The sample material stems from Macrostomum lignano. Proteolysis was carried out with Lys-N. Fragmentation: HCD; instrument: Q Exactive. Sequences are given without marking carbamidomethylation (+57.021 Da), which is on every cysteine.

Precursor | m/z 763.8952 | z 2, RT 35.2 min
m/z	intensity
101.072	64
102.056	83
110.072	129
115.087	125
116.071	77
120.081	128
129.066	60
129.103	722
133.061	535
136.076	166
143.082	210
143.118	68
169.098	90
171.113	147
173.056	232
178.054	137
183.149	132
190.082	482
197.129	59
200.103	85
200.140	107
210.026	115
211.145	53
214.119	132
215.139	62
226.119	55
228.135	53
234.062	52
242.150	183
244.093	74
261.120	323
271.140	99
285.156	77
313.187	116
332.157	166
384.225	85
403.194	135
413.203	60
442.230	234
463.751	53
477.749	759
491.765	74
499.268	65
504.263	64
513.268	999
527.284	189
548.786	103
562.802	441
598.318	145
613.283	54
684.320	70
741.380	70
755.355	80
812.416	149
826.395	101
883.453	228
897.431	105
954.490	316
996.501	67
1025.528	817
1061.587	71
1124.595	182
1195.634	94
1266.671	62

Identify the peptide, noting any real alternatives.
1. KPLSDEAAAAAVAAAGN	99%

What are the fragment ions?
101.072  internal-AG-CO
102.056  imm. E
115.087  internal-AA-CO
129.066  internal-AG
133.061  y1
143.082  internal-AA
143.118  internal-AV-CO
171.113  internal-AV
173.056  y2-NH3
183.149  internal-PL-CO
190.082  y2
200.103  internal-AAG
211.145  internal-PL
214.119  internal-AAA
242.150  internal-AAV
244.093  y3-NH3
261.120  y3
271.140  internal-AAAG
285.156  internal-AAAA
313.187  internal-AAAV
332.157  y4
403.194  y5
413.203  internal-PLSD
442.230  b9++
477.749  b10++
504.263  b11-H2O++
513.268  b11++
562.802  b12++
598.318  b13++
613.283  internal-PLSDEA
741.380  b7
812.416  b8
883.453  b9
954.490  b10
1025.528  b11
1124.595  b12
1195.634  b13
1266.671  b14

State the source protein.
Uncharacterized protein (BOX15_Mlig007013g1, A0A267GFN8), residues 842 to 858 (not unique: other genes encoding it, 2).